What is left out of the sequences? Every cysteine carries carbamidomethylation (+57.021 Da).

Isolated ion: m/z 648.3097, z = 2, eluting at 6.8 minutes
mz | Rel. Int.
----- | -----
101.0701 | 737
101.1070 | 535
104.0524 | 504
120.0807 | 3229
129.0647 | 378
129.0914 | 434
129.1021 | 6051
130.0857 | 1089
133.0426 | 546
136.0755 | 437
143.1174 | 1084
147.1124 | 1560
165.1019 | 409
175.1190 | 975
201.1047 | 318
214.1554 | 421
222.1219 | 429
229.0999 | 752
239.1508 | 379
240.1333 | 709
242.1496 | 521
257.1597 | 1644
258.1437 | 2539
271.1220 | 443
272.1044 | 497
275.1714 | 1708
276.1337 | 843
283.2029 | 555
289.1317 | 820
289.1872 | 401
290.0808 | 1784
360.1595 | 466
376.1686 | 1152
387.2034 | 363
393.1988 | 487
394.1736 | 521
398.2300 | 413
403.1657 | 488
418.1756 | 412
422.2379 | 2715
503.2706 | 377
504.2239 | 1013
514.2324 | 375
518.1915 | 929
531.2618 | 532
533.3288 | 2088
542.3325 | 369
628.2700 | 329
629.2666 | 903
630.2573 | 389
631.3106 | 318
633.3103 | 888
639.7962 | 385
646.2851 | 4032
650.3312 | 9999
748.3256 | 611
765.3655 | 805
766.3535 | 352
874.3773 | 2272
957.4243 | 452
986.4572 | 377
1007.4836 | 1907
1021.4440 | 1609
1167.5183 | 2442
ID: KCEIDPMFQK
Match confidence: 0.99
Modifications: only the fixed ones
Calculated mass: 1294.6050 Da
Precursor error: -0.1 ppm
Share of listed intensity explained: 78%
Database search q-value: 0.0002
Measured neutral mass: 1294.605 Da
Residues whose order the peaks leave open: P6-M7
Marked peaks: y1+ 147.1124; y2+ 275.1714; y3+ 422.2379; y5+ 650.3312; y8+ 1007.4836; y9+ 1167.5183; b2+ 289.1317; b3+ 418.1756; b4+ 531.2618; b5+ 646.2851; b7+ 874.3773; b8+ 1021.4440; y1-H2O+ 129.1021; y1-NH3+ 130.0857; y2-H2O+ 257.1597; y2-NH3+ 258.1437; y5-NH3+ 633.3103; y6-NH3+ 748.3256; b2-H2O+ 271.1220; b2-NH3+ 272.1044; b4-NH3+ 514.2324; b5-H2O+ 628.2700; a1+ 101.1070; p-NH3++ 639.7962; int PM-CO 201.1047; int PM 229.0999; int FQ 276.1337; int CE 290.0808; int PMF 376.1686; int CEI 403.1657; int PMFQ 504.2239; int CEID 518.1915; imm(Q) 101.0701; imm(M) 104.0524; imm(F) 120.0807; imm(C(cam)) 133.0426

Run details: The sample: material: cells. Digestion enzyme: trypsin. The experiment used Orbitrap Fusion Lumos as its mass spectrometer.